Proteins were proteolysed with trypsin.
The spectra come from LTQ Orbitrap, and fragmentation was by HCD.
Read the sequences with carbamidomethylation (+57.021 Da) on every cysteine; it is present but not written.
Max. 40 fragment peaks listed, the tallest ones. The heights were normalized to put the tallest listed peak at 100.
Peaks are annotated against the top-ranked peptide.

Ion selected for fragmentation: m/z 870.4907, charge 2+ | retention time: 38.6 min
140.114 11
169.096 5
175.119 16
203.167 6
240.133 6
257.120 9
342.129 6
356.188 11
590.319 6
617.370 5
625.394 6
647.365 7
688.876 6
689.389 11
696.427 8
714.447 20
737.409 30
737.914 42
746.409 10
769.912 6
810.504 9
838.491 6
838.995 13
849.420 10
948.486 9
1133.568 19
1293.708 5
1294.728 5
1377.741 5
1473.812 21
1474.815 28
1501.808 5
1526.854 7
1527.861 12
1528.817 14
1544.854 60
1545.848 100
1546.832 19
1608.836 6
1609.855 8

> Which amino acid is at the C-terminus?
R, arginine.

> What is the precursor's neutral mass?
Mass (neutral) 1738.967 Da, computed as (m/z − 1.00728) × 2.

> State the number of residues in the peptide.
Its length is 16 residues.

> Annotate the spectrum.
175.119: y1 +R, 590.319: y6, 689.389: y7 +V, 849.420: y8 +C, 948.486: y9 +V, 1133.568: y11 +GQ, 1293.708: y12 +K[Dimethyl:2H(4)], 647.365: y12^2+, 1608.836: y15 +APM[Oxidation], 203.167: b2 +[Dimethyl:2H(4)]-VA, 1473.812: y14-CH4SO, 838.491: prec-CH4SO^2+, 1474.815: y14-CH4SO isotope

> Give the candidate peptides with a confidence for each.
[Dimethyl:2H(4)]-VAPM[Oxidation]K[Dimethyl:2H(4)]GQVCVVTGASR 90%

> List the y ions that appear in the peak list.
y1, y6, y7, y8, y9, y11, y12 and y15.

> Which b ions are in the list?
b2.